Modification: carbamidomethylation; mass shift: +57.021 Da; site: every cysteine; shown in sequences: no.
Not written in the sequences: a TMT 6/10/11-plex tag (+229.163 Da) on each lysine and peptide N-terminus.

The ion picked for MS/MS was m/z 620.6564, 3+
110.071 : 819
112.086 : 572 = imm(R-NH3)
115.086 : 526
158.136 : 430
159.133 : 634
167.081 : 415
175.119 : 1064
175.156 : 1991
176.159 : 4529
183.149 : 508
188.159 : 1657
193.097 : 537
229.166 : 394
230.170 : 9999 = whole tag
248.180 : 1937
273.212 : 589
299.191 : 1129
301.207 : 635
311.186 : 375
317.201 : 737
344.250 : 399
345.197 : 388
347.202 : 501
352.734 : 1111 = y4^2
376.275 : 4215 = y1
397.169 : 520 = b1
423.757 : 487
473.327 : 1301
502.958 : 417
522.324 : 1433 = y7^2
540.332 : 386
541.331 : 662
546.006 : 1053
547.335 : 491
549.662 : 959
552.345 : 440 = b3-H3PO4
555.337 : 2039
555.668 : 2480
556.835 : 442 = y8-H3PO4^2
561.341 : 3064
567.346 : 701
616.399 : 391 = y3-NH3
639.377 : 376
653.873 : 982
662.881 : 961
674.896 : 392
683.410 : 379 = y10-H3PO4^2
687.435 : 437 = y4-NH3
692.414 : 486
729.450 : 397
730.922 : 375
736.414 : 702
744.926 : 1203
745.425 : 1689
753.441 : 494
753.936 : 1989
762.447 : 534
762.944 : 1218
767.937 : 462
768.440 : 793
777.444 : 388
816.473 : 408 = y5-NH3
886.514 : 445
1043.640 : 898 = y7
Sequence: S(+79.97)PRS(+79.97)PLEATRK
Match confidence: 99%
Monoisotopic mass: 1858.9473 Da | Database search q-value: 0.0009 | Source protein: Zinc finger protein 592 (ZNF592, Q92610) | Protein positions: 331-341 | Organism: Homo sapiens | Residues the ladder does not order: P2-S4, P5-E7, A8-R10

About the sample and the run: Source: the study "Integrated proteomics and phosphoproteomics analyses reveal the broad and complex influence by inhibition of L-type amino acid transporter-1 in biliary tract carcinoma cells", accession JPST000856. The sample was obtained from Homo sapiens. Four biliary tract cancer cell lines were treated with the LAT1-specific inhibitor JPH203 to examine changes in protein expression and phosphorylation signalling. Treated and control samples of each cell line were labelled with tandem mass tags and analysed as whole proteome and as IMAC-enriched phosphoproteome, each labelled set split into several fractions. Experimental condition: strain: KKU-213; material: biliary tract cancer cells; extract: IMAC phosphopeptide enrichment. Digestion: trypsin. The peptides were measured on Q Exactive.